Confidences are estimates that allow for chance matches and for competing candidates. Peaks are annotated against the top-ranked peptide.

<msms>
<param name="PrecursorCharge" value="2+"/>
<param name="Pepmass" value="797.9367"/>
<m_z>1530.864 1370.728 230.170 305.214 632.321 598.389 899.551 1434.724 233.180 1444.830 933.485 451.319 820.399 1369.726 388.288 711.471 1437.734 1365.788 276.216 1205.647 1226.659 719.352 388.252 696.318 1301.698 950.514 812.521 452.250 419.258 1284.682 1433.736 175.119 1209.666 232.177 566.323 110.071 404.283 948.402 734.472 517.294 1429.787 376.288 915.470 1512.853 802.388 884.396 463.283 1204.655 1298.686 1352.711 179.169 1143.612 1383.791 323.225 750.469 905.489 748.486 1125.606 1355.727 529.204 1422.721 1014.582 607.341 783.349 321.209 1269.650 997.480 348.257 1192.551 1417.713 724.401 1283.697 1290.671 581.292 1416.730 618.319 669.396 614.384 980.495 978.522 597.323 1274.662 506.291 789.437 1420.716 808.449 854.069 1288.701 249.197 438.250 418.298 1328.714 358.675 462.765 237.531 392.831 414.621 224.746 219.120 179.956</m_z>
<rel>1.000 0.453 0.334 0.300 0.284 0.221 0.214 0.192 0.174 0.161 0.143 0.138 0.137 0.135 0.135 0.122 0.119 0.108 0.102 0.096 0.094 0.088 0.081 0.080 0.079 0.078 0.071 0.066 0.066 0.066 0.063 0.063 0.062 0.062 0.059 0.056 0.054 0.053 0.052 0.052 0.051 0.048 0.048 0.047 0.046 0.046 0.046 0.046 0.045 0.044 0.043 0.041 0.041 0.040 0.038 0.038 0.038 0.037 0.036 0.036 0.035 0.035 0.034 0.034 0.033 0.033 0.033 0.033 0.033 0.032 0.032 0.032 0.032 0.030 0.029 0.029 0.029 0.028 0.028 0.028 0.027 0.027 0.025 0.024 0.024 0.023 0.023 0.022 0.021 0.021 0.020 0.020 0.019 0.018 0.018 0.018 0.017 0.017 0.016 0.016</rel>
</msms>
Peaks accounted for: y2 (598.389); y3 (711.471); y4 (812.521); y5 (899.551); y6 (1014.582); y7 (1143.612); b1 (452.250); b2 (581.292); b3 (696.318); b4 (783.349); b5 (884.396); b6 (997.480); b7 (1429.787); y7-H2O (1125.606); b2-CH4SO (517.294); b3-CH4SO (632.321); b4-CH4SO (719.352); b5-CH4SO (820.399); b6-CH4SO (933.485); b7-CH4SO (1365.788); cleaved tag (305.214)
Plausible peptides:
  (+304.21)-M(+15.99)EDSTLK(+304.21)F (90%)
Modifications: a TMTpro tag on the N-terminus, oxidation on M1 and a TMTpro tag on K7
Formula: C58[13C]14H117N11[15N]4O22S
Precursor error: +1.2 ppm
Share of listed intensity explained: 28%
Backbone bonds with an ion: 7 of 7
Protein match: Sulfotransferase 1 family member D1 (Sult1d1, Q3UZZ6)
Observed mass: 1593.859 Da
Cleavage: one end was not made by the enzyme

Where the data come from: Taxonomy: Mus musculus. Conditions of this sample: strain: C57BL/6J; genotype: wild type; mixed in run: ages 6, 15, 24 and 30 months. Digestion protease: trypsin. Measurements were performed with Orbitrap Fusion Lumos as the instrument.